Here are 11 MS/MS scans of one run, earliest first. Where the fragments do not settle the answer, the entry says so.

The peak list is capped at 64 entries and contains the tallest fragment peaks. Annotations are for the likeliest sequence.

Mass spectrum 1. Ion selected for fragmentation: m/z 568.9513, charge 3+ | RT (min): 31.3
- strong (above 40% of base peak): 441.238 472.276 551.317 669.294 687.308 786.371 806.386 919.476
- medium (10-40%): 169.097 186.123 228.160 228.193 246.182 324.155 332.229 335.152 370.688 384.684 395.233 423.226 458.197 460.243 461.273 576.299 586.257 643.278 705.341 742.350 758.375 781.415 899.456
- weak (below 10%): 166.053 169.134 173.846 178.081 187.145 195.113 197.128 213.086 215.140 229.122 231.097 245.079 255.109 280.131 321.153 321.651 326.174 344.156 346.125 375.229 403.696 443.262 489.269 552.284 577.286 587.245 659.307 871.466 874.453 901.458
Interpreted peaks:
332.229,y2+ +K(cam)K
461.273,y3+ +E
576.299,y4+ +D
705.341,y5+ +E
806.386,y6+ +T
403.696,y6++
919.476,y7+ +L
460.243,y7++
458.197,b4+
586.257,b5+ +Q
687.308,b6+ +T
344.156,b6++
786.371,b7+ +V
899.456,b8+ +L
443.262,y3-H2O+
901.458,y7-H2O+
255.109,b2-NH3+
669.294,b6-H2O+
335.152,b6-H2O++
384.684,b7-H2O++
659.307,a6+
758.375,a7+
871.466,a8+
187.145,int(LT-CO)
197.128,int(LT-H2O)
213.086,int(TE-H2O)
215.140,int(LT)
231.097,int(TE)
245.079,int(ED)
346.125,int(TED)
Leading candidate: DRADQTVLTEDEK(cam)K (0.65); or DRADQTVLTEDEKK(cam) (0.10); or something unlisted (0.25)
Measured neutral mass: 1703.832 Da

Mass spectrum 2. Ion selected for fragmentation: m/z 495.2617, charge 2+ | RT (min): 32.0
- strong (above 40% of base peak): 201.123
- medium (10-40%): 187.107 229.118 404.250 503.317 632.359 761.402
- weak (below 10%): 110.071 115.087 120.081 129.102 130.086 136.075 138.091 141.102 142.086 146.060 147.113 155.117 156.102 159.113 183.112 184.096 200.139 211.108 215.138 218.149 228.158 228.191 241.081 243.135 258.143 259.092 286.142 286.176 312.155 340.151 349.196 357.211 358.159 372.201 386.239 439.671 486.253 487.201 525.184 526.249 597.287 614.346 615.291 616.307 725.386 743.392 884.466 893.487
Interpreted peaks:
147.113,y1+ +K
218.149,y2+ +A
404.250,y3+ +K(cm)
503.317,y4+ +V
632.359,y5+ +E
761.402,y6+ +E
229.118,b2+ +DL
358.159,b3+ +E
487.201,b4+ +E
129.102,y1-H2O+
130.086,y1-NH3+
200.139,y2-H2O+
386.239,y3-H2O+
614.346,y5-H2O+
743.392,y6-H2O+
372.201,y6-H2O++
211.108,b2-H2O+
340.151,b3-H2O+
201.123,a2+
486.253,p-H2O++
215.138,int(LE-CO)
241.081,int(EE-H2O)
243.135,int(LE)
258.143,int(K(cm)A)
259.092,int(EE)
286.176,int(VK(cm))
357.211,int(VK(cm)A)
Leading candidate: DLEEVK(cm)AK (0.75); or something unlisted (0.25)
Measured neutral mass: 988.509 Da

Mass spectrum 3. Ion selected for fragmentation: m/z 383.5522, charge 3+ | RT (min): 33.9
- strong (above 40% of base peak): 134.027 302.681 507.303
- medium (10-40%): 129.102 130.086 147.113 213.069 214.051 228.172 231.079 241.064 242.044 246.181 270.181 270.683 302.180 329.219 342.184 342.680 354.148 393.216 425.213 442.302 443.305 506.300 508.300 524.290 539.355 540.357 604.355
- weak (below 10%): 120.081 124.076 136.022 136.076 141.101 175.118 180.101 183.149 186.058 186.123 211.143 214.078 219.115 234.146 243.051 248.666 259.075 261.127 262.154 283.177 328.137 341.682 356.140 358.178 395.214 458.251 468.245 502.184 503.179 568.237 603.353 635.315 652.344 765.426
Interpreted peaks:
175.118,y1+ +R
262.154,y2+ +S
425.213,y3+ +Y
524.290,y4+ +V
652.344,y5+ +Q
765.426,y6+ +I
635.315,y5-NH3+
136.076,imm Y
Leading candidate: TPK(cam)IQVYSR (0.35); or something unlisted (0.65)
Measured neutral mass: 1147.635 Da

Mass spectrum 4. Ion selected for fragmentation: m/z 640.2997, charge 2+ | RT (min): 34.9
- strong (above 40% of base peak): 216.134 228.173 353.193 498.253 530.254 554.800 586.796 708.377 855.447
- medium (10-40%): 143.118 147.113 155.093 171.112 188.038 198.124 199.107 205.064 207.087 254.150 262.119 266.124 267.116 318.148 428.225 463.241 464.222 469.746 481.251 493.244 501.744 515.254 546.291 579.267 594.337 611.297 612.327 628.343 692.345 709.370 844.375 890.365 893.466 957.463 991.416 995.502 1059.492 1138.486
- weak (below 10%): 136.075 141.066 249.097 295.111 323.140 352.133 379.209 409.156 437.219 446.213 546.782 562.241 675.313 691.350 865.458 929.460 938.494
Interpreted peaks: no assignments
Leading candidate: not identified
Measured neutral mass: 1278.585 Da

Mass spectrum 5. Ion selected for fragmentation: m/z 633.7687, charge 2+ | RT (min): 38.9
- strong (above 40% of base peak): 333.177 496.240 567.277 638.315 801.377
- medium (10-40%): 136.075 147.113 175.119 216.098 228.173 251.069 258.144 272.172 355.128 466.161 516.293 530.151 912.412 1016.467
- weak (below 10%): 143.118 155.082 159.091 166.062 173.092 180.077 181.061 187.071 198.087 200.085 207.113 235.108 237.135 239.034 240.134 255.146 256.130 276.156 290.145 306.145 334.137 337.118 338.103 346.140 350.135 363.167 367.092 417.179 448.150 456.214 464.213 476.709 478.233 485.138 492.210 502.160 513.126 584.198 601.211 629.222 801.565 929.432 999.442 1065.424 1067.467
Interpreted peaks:
147.113,y1+ +K
276.156,y2+ +E
333.177,y3+ +G
496.240,y4+ +Y
567.277,y5+ +A
638.315,y6+ +A
801.377,y7+ +Y
929.432,y8+ +Q
1016.467,y9+ +S
251.069,b2+ +VC(triox)
338.103,b3+ +S
466.161,b4+ +Q
629.222,b5+ +Y
258.144,y2-H2O+
478.233,y4-H2O+
912.412,y8-NH3+
456.214,y8-H2O++
999.442,y9-NH3+
448.150,b4-H2O+
187.071,int(GE)
198.087,int(SQ-H2O)
207.113,int(YA-CO)
216.098,int(SQ)
235.108,int(YA)
239.034,int(C(triox)S)
306.145,int(YAA)
350.135,int(YGE)
363.167,int(QYA)
367.092,int(C(triox)SQ)
530.151,int(C(triox)SQY)
136.075,imm Y
Leading candidate: VC(triox)SQYAAYGEK (0.90)
Measured neutral mass: 1265.523 Da

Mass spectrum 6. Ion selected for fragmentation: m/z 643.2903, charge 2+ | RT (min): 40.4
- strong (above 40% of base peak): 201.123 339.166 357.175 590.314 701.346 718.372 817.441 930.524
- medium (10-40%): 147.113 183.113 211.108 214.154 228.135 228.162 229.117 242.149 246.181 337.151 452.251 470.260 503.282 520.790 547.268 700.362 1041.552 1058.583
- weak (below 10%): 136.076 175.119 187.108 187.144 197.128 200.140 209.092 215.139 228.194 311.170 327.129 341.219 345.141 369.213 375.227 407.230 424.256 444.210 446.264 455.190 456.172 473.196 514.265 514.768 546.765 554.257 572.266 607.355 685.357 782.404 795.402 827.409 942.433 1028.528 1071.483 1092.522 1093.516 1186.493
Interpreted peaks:
175.119,y1+ +R
607.355,y5+
827.409,y7+ +GM(diox)
942.433,y8+ +D
1071.483,y9+ +E
1186.493,y10+ +D
187.108,a2+
136.076,imm Y
Leading candidate: VDEDGM(diox)VYAVR (0.40); or something unlisted (0.60)
Measured neutral mass: 1284.566 Da

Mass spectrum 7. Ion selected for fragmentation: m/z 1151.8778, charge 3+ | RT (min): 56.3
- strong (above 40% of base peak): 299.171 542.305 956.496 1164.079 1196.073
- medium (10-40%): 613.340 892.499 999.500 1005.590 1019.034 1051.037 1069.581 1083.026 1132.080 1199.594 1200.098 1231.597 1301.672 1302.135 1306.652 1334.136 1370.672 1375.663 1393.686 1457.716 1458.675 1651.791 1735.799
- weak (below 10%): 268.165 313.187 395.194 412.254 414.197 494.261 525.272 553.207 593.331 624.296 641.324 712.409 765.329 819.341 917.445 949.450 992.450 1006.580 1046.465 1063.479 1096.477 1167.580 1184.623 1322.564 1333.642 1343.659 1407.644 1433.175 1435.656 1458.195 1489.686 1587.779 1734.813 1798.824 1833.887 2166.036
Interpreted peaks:
542.305,y5+
613.340,y6+ +A
712.409,y7+ +V
956.496,y9+ +PM(ox)
1069.581,y10+ +L
1370.672,y13+ +GED
1457.716,y14+ +S
1651.791,y16+ +GH
299.171,b3+ +VQA
412.254,b4+ +L
641.324,b6+ +ND
525.272,y5-NH3+
892.499,y9-CH4SO+
1005.590,y10-CH4SO+
1167.580,y11-NH3+
1587.779,y16-CH4SO+
624.296,b6-NH3+
268.165,int(PAV)
313.187,int(QAL)
395.194,int(APEP)
414.197,int(ALND)
494.261,int(PEPAV)
593.331,int(PEPAVV)
Leading candidate: VQALNDMGFAPEPAVVM(diox)GHSGEDLPM(ox)VAPGNVR (0.25); or VQALNDM(diox)GFAPEPAVVMGHSGEDLPM(ox)VAPGNVR (0.10); or something unlisted (0.65)
Measured neutral mass: 3452.612 Da

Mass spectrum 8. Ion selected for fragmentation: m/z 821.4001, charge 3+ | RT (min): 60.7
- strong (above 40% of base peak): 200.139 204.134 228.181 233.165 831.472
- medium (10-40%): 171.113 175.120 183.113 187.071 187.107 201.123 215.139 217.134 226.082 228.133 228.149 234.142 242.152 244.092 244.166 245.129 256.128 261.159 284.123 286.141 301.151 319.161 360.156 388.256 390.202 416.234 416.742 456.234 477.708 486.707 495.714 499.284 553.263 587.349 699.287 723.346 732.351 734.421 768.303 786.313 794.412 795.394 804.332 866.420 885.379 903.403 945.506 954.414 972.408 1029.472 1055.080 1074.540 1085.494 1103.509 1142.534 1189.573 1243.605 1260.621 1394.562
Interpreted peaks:
388.256,y4+
587.349,y6+ +AQ
734.421,y7+ +F
831.472,y8+ +P
416.234,y8++
945.506,y9+ +N
1074.540,y10+ +E
1189.573,y11+ +D
1260.621,y12+ +A
187.107,b2+ +VS
284.123,b3+ +N(-nh3)
804.332,b9+
903.403,b10+ +V
1103.509,b12+ +SL
499.284,y5-NH3+
1243.605,y12-NH3+
699.287,b8-H2O+
786.313,b9-H2O+
885.379,b10-H2O+
972.408,b11-H2O+
1085.494,b12-H2O+
256.128,a3+
226.082,int(N(-nh3)GA)
242.152,int(GAL)
286.141,int(VAD)
Leading candidate: VSN(-nh3)GAGTM(ox)SVSLVADENPFAQGALK (0.65); or something unlisted (0.35)
Measured neutral mass: 2461.178 Da

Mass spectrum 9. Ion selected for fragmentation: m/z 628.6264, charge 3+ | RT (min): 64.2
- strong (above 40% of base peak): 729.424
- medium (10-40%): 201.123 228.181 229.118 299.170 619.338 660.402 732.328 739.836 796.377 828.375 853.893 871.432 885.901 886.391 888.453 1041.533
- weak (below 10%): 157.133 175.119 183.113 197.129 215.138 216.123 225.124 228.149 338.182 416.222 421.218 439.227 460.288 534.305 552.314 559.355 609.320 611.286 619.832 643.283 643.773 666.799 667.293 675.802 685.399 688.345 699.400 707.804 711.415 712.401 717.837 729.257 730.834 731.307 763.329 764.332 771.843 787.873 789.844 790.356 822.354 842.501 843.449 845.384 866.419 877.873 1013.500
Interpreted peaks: no assignments
Leading candidate: unassigned
Measured neutral mass: 1882.857 Da

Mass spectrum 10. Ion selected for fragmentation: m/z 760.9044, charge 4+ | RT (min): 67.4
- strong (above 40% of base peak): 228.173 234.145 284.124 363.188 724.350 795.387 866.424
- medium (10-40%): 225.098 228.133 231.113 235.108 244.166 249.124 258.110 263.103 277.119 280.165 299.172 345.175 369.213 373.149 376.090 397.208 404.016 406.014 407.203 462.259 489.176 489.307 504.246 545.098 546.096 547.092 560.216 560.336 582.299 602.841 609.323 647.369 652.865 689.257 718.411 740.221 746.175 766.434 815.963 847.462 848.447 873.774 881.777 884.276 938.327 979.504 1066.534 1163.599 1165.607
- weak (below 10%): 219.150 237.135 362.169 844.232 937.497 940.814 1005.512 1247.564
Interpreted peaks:
489.307,y5+
560.336,y6+ +A
647.369,y7+ +S
718.411,y8+ +A
847.462,y9+ +E
1005.512,y11+ +GT
881.777,y25+++
228.133,b2+ +NL
299.172,b3+ +A
602.841,b11++
766.434,b14++ +VLD
815.963,b15++ +V
Leading candidate: NLAVSQVVHK(cam)AVLDVFEEGTEASAATAVK (0.25); or NLAVSQVVH(cam)KAVLDVFEEGTEASAATAVK (0.15); or something unlisted (0.60)
Measured neutral mass: 3039.588 Da

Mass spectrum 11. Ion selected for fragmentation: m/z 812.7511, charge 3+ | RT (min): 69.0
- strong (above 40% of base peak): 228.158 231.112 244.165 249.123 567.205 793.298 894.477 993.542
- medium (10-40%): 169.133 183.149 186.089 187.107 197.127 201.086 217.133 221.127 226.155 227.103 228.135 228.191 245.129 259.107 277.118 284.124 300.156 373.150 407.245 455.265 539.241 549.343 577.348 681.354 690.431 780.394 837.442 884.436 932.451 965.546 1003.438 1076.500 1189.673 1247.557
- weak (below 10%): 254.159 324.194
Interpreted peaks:
567.205,y5+
793.298,y7+ +PE
1003.438,y9+ +PI
1247.557,y11+ +PF
407.245,b4+
577.348,b6+ +GI
690.431,b7+ +L
894.477,b9+ +M(ox)G
993.542,b10+ +V
1189.673,b12+ +PV
455.265,int(PFPI)
681.354,int(PFPIPE)
Leading candidate: AVVHGILM(ox)GVPVPFPIPEPDGC(triox)K (0.35); or something unlisted (0.65)
Measured neutral mass: 2435.231 Da

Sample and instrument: The material is from Homo sapiens. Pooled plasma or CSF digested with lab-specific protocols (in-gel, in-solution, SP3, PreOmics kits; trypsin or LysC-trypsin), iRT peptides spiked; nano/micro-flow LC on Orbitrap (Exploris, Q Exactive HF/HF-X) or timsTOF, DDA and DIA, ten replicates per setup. The protease used was trypsin. Ions fragmented via HCD.